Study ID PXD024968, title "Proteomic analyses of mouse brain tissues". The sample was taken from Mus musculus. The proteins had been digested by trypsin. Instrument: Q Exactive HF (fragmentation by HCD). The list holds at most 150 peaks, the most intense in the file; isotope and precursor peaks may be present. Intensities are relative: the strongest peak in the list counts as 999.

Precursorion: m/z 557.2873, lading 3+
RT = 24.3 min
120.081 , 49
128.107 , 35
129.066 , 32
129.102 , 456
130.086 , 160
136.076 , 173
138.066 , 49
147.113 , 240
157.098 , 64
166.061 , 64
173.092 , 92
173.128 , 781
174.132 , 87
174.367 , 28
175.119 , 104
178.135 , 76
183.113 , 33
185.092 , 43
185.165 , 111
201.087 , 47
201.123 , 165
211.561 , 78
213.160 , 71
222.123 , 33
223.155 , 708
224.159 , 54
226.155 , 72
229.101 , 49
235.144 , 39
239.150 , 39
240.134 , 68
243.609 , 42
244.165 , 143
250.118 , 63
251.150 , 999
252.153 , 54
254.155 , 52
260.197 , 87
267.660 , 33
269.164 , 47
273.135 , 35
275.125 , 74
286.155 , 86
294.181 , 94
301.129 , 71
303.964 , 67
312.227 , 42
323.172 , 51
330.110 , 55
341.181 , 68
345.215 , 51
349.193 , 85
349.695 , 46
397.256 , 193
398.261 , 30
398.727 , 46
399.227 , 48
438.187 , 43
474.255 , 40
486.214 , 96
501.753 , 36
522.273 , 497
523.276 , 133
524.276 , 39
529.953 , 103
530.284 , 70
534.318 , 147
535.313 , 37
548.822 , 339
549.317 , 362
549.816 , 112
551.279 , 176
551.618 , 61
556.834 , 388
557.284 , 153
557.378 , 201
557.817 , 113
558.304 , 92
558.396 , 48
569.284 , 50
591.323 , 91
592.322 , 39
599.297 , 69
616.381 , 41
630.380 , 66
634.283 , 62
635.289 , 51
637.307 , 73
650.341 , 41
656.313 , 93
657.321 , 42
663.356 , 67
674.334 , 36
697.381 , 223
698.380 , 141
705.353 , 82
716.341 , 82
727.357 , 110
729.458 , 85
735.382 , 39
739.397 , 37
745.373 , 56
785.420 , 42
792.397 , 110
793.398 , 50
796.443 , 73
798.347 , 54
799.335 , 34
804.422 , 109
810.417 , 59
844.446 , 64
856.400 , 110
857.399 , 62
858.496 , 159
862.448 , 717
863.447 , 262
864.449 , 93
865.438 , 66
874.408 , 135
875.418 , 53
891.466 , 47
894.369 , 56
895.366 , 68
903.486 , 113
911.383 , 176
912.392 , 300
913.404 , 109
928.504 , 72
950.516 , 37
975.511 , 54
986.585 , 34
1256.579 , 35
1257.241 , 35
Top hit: EAM[+15.9949]RIGAEVYHHLK [0.99]
Modified residues: oxidation on M3
Theoretical neutral mass: 1668.8406 Da
Explained intensity: 25%
Cleavages seen: 9 of 13
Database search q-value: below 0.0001
Protein: Beta-enolase (Eno3, P21550)
Residues: 180-193
Species: Mus musculus
Order not fixed by the main ion series: E1-A2, M3-G6
Annotation: 147.113 (y1); 260.197 (y2); 397.256 (y3); 534.318 (y4); 267.660 (y4^2+); 697.381 (y5); 349.193 (y5^2+); 796.443 (y6); 398.727 (y6^2+); 735.382 (y12^2+); 201.087 (b2); 674.334 (b6); 745.373 (b7); 874.408 (b8); 637.307 (b11^2+); 129.102 (y1-H2O); 130.086 (y1-NH3); 330.110 (b3-H2O); 486.214 (b4-H2O); 243.609 (b4-H2O^2+); 599.297 (b5-H2O); 656.313 (b6-H2O); 727.357 (b7-H2O); 856.400 (b8-H2O); 1256.579 (b11-NH3); 173.092 (a2); 551.279 (p-H2O^3+); 557.284 (p^3+); 438.187 (int(YHH)); 136.076 (imm. Y); 349.695 (y5^2+ 13C); 398.261 (y3 13C); 551.618 (p-H2O^3+ 13C); 657.321 (b6-H2O 13C); 698.380 (y5 13C); 857.399 (b8-H2O 13C); 875.418 (b8 13C)